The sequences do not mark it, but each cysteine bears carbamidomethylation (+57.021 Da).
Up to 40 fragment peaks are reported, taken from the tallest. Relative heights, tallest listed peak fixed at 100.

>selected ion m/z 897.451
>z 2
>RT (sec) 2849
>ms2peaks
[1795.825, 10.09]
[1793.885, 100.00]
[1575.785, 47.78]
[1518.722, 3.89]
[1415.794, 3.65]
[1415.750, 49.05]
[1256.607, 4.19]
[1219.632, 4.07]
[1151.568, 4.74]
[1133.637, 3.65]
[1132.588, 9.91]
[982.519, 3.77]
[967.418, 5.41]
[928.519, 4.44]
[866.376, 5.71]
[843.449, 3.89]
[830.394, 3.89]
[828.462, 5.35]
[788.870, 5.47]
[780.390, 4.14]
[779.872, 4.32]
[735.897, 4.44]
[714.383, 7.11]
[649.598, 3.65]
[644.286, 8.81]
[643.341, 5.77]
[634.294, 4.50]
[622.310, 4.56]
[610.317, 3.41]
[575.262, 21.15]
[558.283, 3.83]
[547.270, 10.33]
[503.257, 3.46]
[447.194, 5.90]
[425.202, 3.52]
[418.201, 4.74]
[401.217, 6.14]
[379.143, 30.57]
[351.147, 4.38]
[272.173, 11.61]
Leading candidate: FACPVSGFTIAEIEPR, very high, 99%
Molecular formula: C81H124N20O24S; Monoisotopic mass: 1792.8818 Da; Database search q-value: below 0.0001; Precursor neutral mass: 1792.887 Da; Residues the ladder does not order: F1-A2, P4-V5, G7-F8, E12-I13, P15-R16
Interpreted peaks:
272.173: y2
401.217: y3
643.341: y5
714.383: y6
928.519: y8
1132.588: y10
1219.632: y11
610.317: y11^2+
1415.750: y13
1575.785: y14
379.143: b3
575.262: b5
866.376: b8
967.418: b9
1151.568: b11
558.283: y10-NH3^2+
779.872: y14-NH3^2+
644.286: b6-H2O
351.147: a3
547.270: a5
1793.885: p

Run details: The origin of the sample is Caulobacter vibrioides NA1000. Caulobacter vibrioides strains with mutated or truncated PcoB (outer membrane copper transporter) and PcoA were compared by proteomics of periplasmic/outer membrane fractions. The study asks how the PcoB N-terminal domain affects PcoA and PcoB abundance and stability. Recorded for this sample: strain: NA1000; medium: PYE. Proteins were subjected to digestion with trypsin. The experiment used timsTOF Pro as its mass spectrometer.